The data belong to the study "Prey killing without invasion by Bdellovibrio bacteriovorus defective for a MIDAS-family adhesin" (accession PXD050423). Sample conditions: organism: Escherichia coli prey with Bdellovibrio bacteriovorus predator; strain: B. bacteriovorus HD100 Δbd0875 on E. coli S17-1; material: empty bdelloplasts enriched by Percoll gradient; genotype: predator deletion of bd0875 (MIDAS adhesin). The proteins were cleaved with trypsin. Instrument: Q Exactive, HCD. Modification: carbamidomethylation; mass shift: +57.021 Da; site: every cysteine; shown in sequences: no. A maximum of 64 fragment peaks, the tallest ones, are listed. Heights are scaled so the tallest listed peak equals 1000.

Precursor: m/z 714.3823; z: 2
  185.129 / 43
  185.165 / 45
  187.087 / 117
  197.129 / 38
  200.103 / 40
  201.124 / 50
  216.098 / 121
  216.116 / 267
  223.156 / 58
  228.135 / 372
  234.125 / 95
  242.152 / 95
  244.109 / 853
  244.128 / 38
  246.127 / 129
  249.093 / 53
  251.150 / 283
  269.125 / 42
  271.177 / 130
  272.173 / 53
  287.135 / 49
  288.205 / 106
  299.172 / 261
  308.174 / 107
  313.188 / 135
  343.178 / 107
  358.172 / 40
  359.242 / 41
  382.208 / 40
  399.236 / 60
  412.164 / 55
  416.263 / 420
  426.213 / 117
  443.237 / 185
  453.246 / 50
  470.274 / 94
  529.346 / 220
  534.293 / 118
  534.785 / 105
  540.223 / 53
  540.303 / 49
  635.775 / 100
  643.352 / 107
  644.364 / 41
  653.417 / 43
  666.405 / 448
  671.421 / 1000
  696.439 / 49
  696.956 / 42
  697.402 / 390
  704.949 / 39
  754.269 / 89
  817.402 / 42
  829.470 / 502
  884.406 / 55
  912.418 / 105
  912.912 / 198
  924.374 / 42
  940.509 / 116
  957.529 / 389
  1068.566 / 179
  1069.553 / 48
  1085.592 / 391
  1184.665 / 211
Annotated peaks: y2 +LR (288.205) | y3 +A (359.242) | y4 +G (416.263) | y5 +I (529.346) | y6 +H (666.405) | y7 +Y (829.470) | y8 +Q (957.529) | y9 +Q (1085.592) | y10 +V (1184.665) | b2 +GW (244.109) | b3 +V (343.178) | y2-NH3 (271.177) | y4-NH3 (399.236) | y8-NH3 (940.509) | y9-NH3 (1068.566) | y9-NH3(2+) (534.785) | a2 (216.116) | internal AL (185.129) | internal HI-CO (223.156) | internal VQ (228.135) | internal IGA (242.152) | internal HI (251.150) | internal HIG (308.174)
Ranking:
- GWVQQYHIGALR - 99%
Calculated monoisotopic mass: 1426.7470 Da; Precursor error: +2.2 ppm; Matched intensity: 55%; Precursor neutral mass: 1426.750 Da; Residues the ladder does not order: G1-W2, L11-R12